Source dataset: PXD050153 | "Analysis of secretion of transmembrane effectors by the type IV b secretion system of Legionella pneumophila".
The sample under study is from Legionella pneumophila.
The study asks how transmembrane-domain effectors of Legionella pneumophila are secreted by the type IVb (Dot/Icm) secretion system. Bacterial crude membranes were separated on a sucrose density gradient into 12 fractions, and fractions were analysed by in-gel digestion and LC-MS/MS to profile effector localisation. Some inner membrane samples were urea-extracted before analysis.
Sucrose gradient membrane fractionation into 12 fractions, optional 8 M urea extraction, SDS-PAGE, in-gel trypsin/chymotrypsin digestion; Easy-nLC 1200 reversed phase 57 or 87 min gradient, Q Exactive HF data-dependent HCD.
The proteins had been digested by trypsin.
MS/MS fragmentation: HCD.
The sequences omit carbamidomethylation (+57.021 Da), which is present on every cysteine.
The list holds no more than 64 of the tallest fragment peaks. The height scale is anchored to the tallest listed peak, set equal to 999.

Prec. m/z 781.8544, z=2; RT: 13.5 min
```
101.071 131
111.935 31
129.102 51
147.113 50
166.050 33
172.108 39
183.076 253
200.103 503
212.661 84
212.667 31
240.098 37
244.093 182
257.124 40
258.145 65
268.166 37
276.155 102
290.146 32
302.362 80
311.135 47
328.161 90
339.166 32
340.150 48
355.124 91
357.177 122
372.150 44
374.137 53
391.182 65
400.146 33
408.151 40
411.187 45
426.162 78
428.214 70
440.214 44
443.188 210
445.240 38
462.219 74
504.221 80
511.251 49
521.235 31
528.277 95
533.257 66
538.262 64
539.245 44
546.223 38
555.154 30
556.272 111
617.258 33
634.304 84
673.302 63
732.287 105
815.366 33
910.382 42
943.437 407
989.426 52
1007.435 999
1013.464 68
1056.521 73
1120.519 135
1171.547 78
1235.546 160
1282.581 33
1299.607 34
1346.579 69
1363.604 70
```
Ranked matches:
1. AQQDLPQ[Deamidated]M[Oxidation]TAADEK 0.99
Mods: deamidation on Q7 and oxidation on M8
Error: +0.8 ppm
Backbone bonds with an ion: 11 of 13
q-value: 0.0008
Measured neutral mass: 1561.694 Da
Annotation:
```
101.071 131 (imm. Q)
111.935 31 (none)
129.102 51 (y1-H2O+)
147.113 50 (y1+)
166.050 33 (none)
172.108 39 (a2+)
183.076 253 (b2-NH3+)
200.103 503 (b2+)
212.661 84 (none)
212.667 31 (none)
240.098 37 (none)
244.093 182 (internal QD)
257.124 40 (internal QQ)
258.145 65 (y2-H2O+)
268.166 37 (none)
276.155 102 (y2+)
290.146 32 (none)
302.362 80 (none)
311.135 47 (b3-NH3+)
328.161 90 (b3+)
339.166 32 (none)
340.150 48 (none)
355.124 91 (none)
357.177 122 (internal QDL)
372.150 44 (internal QQD)
374.137 53 (internal PQ[Deamidated]M[Oxidation])
391.182 65 (y3+)
400.146 33 (none)
408.151 40 (none)
411.187 45 (none)
426.162 78 (b4-NH3+)
428.214 70 (none)
440.214 44 (none)
443.188 210 (b4+)
445.240 38 (none)
462.219 74 (y4+)
504.221 80 (y9++)
511.251 49 (none)
521.235 31 (none)
528.277 95 (a5+)
533.257 66 (y5+)
538.262 64 (b5-H2O+)
539.245 44 (b5-NH3+)
546.223 38 (internal PQ[Deamidated]M[Oxidation]TA)
555.154 30 (none)
556.272 111 (b5+)
617.258 33 (internal PQ[Deamidated]M[Oxidation]TAA)
634.304 84 (y6+)
673.302 63 (y12-H2O++)
732.287 105 (none)
815.366 33 (none)
910.382 42 (y8+)
943.437 407 (y9-CH4SO+)
989.426 52 (y9-H2O+)
1007.435 999 (y9+)
1013.464 68 (none)
1056.521 73 (y10-CH4SO+)
1120.519 135 (y10+)
1171.547 78 (y11-CH4SO+)
1235.546 160 (y11+)
1282.581 33 (none)
1299.607 34 (y12-CH4SO+)
1346.579 69 (y12-NH3+)
1363.604 70 (y12+)
```